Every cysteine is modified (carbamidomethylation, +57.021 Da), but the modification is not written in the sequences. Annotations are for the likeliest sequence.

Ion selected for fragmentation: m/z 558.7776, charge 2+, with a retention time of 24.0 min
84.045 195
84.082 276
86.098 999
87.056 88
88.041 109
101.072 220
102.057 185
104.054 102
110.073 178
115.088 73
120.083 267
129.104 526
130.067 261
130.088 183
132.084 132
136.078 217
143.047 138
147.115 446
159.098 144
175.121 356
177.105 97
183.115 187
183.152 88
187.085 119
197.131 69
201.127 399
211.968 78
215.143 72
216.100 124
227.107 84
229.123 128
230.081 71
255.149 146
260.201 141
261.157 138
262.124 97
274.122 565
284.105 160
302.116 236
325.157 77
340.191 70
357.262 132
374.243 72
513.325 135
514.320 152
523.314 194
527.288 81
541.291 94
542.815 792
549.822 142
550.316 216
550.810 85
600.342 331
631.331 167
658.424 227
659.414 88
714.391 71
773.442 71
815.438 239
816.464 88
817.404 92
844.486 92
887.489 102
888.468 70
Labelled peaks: imm(L/I) = 86.10 | a2 = 274.12 | y1-H2O = 129.10 | y1 = 147.12 | y5 = 600.34 | imm(K-NH3) = 84.08 | y7 = 815.44 | b2 = 302.12 | imm(E-H2O) = 84.05 | imm(E) = 102.06 | y1-NH3 = 130.09 | b2-H2O = 284.11 | y2 = 261.16 | a1 = 88.04 | imm(N) = 87.06 | y3 = 374.24 | y6 = 714.39 | int PEI = 340.19
Interpretation: DWTNPEINK
Probability correct: 99%
Could also be: none
Error: +14.2 ppm
Cleavages seen: 6 of 8
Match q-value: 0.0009
From protein: ER membrane protein complex subunit 8 (EMC8, O43402)
Neutral mass: 1115.541 Da
Termini: one end was not made by the enzyme
Order not fixed by the main ion series: D1-W2, P5-E6

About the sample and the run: Organism: Homo sapiens. Sample details: strain: HK-2; material: cells; treatment: sodium oxalate. The protease used was trypsin. Fragmentation by HCD; spectra measured on Q Exactive.